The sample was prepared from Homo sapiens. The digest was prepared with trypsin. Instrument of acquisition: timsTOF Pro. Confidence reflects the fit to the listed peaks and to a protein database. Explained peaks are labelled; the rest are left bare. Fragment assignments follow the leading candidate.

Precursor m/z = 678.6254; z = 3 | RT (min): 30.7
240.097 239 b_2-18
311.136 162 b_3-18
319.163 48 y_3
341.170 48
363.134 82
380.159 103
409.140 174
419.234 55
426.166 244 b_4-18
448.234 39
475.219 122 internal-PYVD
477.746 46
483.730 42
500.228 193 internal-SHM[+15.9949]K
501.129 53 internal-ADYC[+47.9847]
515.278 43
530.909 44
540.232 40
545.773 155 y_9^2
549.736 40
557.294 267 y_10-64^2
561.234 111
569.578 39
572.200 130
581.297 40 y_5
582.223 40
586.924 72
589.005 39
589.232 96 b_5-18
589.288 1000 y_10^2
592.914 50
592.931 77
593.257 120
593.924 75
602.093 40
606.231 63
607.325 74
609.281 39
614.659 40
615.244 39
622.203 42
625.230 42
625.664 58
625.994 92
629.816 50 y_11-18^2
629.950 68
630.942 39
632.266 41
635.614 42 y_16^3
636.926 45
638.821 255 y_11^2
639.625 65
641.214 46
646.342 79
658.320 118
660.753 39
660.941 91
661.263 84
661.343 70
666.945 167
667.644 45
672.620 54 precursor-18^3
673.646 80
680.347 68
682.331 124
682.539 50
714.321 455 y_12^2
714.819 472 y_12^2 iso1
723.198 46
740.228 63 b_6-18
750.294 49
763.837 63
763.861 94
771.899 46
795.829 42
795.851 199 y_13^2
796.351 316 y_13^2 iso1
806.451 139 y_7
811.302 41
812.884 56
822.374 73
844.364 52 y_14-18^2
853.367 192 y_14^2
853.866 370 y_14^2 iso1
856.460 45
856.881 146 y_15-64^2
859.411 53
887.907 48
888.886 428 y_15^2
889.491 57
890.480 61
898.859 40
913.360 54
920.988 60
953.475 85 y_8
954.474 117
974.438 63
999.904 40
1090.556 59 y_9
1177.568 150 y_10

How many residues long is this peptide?
Number of residues: 17.

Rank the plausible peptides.
1. EQADYC[+47.9847]VSHM[+15.9949]KPYVDGK, probability 90%